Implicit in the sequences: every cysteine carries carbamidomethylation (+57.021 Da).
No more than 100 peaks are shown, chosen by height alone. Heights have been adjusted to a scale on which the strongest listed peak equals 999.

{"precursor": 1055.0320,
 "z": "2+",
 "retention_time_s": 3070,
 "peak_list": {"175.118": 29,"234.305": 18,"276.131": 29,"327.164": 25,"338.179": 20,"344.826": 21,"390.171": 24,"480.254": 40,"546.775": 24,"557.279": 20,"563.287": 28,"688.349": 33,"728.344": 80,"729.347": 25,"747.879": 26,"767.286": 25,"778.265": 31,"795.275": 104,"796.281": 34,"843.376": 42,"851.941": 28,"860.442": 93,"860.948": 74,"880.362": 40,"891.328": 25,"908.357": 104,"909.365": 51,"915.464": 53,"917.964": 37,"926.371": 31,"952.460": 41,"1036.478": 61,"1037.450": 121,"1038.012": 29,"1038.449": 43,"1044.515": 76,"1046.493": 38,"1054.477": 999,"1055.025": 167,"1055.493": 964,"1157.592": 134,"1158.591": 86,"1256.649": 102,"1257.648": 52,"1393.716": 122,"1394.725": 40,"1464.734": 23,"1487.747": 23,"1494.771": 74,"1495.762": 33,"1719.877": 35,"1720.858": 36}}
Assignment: FQNPQTHVIENLHAAAYR
Assignment confidence: very strong, 99%
Molecular formula: C94H141N29O27
Monoisotopic mass: 2108.0552 Da
Error: -2.7 ppm
Matched intensity: 32%
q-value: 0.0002
Taxon: Homo sapiens
Observed mass: 2108.049 Da
Order not shown by the fragments: F1-Q2, P4-Q5, N11-L12, H13-A14
Annotation:
175.118,y1
276.131,b2
327.164,PQT internal
338.179,y2
390.171,b3
480.254,y4
563.287,PQTHV internal
688.349,y6
747.879,y13^2+
851.941,y15-17^2+
860.442,y15^2+
860.948,y15^2+ M+1
915.464,y8
952.460,b8
1044.515,y9
1055.025,prec^2+
1157.592,y10
1158.591,y10 M+1
1256.649,y11
1257.648,y11 M+1
1393.716,y12
1394.725,y12 M+1
1494.771,y13
1495.762,y13 M+1
1719.877,y15

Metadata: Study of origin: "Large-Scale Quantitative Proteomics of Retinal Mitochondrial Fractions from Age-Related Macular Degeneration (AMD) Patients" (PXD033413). This sample is of Homo sapiens origin. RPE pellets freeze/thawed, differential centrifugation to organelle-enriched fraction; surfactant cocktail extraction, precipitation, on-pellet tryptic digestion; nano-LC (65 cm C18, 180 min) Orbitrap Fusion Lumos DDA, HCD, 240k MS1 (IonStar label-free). Conditions of this sample: material: retinal pigment epithelium, organelle-enriched fraction; clinical group: no AMD (Minnesota Grading System stage 1). The digesting enzyme was trypsin. Which instrument? Orbitrap Fusion Lumos.